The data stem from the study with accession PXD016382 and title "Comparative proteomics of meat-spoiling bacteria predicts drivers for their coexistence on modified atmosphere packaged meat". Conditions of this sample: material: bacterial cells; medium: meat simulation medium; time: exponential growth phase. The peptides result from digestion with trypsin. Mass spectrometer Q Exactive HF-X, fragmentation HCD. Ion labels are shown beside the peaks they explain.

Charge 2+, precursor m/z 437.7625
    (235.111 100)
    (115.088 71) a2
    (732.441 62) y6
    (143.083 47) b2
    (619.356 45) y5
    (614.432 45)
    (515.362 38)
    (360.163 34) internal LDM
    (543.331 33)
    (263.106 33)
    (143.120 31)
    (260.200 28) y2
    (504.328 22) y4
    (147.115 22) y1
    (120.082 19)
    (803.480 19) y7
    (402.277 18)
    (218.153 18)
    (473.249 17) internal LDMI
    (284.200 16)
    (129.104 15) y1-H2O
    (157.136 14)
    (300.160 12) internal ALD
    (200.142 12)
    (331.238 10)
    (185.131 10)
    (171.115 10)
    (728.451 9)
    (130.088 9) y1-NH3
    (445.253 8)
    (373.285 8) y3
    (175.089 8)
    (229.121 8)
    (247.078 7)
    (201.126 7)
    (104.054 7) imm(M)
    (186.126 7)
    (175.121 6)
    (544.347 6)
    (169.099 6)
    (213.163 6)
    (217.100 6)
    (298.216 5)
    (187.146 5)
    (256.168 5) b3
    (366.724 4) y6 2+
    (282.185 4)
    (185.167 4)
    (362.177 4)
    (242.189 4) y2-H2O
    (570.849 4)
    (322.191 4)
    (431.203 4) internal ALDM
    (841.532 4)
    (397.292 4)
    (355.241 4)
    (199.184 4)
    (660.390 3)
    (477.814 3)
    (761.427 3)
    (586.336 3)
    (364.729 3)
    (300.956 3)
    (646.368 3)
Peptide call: AALDMILK - firm
Molecular formula: C39H71N9O11S
Calculated monoisotopic mass: 873.4994 Da
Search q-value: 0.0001
Precursor neutral mass: 873.510 Da
Residues the ladder does not order: none